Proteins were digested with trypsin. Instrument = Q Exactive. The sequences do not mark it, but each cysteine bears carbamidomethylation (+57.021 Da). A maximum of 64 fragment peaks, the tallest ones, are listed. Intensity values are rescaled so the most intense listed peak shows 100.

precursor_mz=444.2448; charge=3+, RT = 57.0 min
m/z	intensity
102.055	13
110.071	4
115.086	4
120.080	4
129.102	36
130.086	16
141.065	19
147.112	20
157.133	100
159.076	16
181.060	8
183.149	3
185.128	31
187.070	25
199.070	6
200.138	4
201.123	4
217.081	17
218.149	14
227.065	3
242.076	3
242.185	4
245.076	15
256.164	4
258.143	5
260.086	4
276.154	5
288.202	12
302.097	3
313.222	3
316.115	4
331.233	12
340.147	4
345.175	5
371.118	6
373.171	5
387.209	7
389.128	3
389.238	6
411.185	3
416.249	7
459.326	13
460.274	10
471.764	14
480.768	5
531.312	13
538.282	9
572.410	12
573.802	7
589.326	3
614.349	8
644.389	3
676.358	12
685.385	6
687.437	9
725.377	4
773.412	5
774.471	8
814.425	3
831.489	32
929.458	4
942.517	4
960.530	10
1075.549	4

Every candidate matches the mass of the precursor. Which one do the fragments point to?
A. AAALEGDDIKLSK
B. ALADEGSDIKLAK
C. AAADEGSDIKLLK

Option: B; peptide: ALADEGSDIKLAK.

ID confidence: 99%
Annotated peaks: 147.11 y(1), 218.15 y(2), 331.23 y(3), 459.33 y(4), 572.41 y(5), 687.44 y(6), 774.47 y(7), 831.49 y(8), 416.25 y(8)(2+), 960.53 y(9), 480.77 y(9)(2+), 1075.55 y(10), 538.28 y(10)(2+), 573.80 y(11)(2+), 185.13 b(2), 256.16 b(3), 129.10 y(1)-H2O, 130.09 y(1)-NH3, 200.14 y(2)-H2O, 201.12 y(2)-NH3, 313.22 y(3)-H2O, 942.52 y(9)-H2O, 471.76 y(9)-H2O(2+), 157.13 a(2), 159.08 int. AD-CO, 187.07 int. AD, 217.08 int. DE-CO, 227.07 int. DE-H2O, 242.08 int. GSD-H2O, 242.19 int. IK, 245.08 int. DE, 260.09 int. GSD, 302.10 int. DEG, 316.12 int. ADE, 373.17 int. GSDI, 389.13 int. DEGS, 102.06 imm(E)